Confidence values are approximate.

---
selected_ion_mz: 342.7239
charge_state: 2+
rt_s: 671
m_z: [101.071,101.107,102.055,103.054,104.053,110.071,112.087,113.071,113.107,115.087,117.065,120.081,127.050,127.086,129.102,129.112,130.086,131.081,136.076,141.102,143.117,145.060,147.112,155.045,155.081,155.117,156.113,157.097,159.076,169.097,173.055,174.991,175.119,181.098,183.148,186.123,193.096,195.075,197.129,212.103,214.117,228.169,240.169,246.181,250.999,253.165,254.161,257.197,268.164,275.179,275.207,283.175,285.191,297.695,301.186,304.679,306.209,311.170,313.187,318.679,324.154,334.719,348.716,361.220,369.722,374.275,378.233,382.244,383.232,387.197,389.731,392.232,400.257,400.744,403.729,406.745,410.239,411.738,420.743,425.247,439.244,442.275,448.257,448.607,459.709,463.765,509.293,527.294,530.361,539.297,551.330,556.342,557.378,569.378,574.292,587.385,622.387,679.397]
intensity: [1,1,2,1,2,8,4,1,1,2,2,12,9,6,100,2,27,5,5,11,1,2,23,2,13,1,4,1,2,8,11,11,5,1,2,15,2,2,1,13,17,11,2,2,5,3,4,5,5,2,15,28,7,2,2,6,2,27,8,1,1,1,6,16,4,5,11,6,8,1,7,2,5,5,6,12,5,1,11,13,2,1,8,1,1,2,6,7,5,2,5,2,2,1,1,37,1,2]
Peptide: PGGVVKK (confidence 99%)
Modifications: none
Formula: C31H57N9O8
Calculated mass: 683.4330 Da
From protein: Large ribosomal subunit protein uL14 (rplN, P12875)
Protein positions: 48-54
Precursor neutral mass: 683.433 Da
Cleavage: one end was not made by the enzyme
Stretches of unproven order: none
Peak identities:
immonium K 101.107
a2+ 127.086
y1-H2O+ 129.102
y1-NH3+ 130.086
y1+ 147.112
b2+ 155.081
b3+ 212.103
int GGV 214.117
y2-H2O+ 257.197
y2+ 275.207
a4+ 283.175
b4+ 311.170
int GGVV 313.187
y3+ 374.275
a5+ 382.244
b5-H2O+ 392.232
b5+ 410.239
y5+ 530.361
y6+ 587.385

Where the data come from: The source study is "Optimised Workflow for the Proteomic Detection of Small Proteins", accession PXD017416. Sample source (organism): Bacillus subtilis subsp. subtilis str. 168. Sample details: strain: 168 trp+; material: cells (intracellular proteins); extract: Lys-C digest; method: Q Exactive, HCD. Method used for fragmentation: HCD.